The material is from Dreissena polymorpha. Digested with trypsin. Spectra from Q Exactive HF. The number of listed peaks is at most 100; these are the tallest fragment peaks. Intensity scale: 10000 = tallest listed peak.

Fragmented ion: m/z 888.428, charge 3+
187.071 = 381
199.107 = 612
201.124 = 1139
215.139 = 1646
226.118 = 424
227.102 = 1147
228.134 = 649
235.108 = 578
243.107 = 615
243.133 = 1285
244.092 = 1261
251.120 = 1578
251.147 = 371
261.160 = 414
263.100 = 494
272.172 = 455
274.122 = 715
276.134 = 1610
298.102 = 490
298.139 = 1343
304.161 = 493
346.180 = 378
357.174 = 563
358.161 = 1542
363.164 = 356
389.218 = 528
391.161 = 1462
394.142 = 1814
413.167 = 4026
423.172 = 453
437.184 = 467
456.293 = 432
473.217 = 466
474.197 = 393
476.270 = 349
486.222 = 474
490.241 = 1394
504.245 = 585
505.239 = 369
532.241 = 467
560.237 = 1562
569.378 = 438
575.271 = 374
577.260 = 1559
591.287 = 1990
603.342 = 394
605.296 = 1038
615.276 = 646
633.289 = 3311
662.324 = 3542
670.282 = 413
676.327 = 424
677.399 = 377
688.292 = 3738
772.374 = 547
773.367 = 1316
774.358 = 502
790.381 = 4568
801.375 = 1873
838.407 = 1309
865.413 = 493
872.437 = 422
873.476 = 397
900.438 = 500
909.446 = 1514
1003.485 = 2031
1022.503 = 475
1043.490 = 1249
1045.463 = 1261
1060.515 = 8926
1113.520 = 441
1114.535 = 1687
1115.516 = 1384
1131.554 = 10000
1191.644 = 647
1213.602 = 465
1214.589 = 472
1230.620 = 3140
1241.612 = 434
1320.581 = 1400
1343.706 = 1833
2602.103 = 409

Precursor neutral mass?
Multiplying (m/z − 1.00728) by 3 gives a neutral mass of 2662.262 Da.

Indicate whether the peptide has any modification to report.
None to report.

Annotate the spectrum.
DA internal	187.071
PE-CO internal	199.107
a2	215.139
PE internal	227.102
VQ internal	228.134
DF-CO internal	235.108
AGN internal	243.107
b2	243.133
DAG internal	244.092
DF internal	263.100
FQ internal	276.134
PEA internal	298.139
y2	304.161
b3	358.161
FQL internal	389.218
DFQ internal	391.161
PEAD internal	413.167
y3-NH3	473.217
b5	486.222
y3	490.241
DFQL internal	504.245
PEADF internal	560.237
y4	591.287
a6	605.296
b6-H2O	615.276
b6	633.289
y5	662.324
PEADFQ internal	688.292
y6-H2O	772.374
y6	790.381
y8	1003.485
y9-NH3	1043.490
y9	1060.515
y10-NH3	1114.535
y10	1131.554
y11-NH3	1213.602
y11	1230.620
b12	1320.581
y12	1343.706

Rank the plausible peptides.
- LEDAGFPEADFQLVAGNVQATWER | 0.99

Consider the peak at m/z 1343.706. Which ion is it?
Peak at m/z 1343.706, assigned y12: the last 12 residues (LVAGNVQATWER), charge 1+.

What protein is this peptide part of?
Translocon-associated protein subunit beta (DPMN_114027, A0A9D4KIL4), residues 64 to 87.